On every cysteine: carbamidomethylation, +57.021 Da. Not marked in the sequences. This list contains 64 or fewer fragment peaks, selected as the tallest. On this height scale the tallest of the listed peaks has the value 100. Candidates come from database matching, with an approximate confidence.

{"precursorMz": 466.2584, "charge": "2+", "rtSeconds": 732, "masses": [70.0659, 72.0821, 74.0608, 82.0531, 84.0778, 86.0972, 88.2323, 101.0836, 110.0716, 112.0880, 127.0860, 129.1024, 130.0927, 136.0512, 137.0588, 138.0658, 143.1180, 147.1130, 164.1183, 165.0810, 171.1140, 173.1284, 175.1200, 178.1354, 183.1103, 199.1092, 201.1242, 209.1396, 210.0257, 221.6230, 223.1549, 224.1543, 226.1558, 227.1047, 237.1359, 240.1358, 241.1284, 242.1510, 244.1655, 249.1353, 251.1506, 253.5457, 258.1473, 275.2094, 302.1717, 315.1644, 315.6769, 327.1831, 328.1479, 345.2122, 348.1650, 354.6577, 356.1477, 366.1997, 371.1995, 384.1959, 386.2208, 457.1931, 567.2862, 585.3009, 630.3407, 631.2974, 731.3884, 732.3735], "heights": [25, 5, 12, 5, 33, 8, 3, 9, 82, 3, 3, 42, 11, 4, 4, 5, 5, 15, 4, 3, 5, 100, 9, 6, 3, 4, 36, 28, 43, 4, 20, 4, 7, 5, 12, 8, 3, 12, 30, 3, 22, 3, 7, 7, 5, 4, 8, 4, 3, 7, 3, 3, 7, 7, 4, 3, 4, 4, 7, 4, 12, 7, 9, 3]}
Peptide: TVTPEEKK 0.75 / anything else 0.25
Assignments: 147.1130 is y1+, 275.2094 is y2+, 630.3407 is y5+, 315.6769 is y5++, 731.3884 is y6+, 366.1997 is y6++, 201.1242 is b2+, 302.1717 is b3+, 129.1024 is y1-H2O+, 258.1473 is y4-H2O++, 183.1103 is b2-H2O+, 384.1959 is b7-H2O++, 74.0608 is a1+, 173.1284 is a2+, 328.1479 is internal TPE, 356.1477 is internal PEE, 457.1931 is internal TPEE, 70.0659 is imm P, 72.0821 is imm V

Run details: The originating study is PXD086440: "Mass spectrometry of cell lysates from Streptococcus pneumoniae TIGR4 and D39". Species listed for the study: Streptococcus pneumoniae TIGR4 and Streptococcus pneumoniae D39. Sample conditions: strain: TIGR4; genotype: wild type; material: cell lysate; extract: size-exclusion fractions 4-5, >10 kDa, SDS-PAGE band. The proteins had been digested by trypsin. Tandem mass spectra were obtained on Q Exactive HF.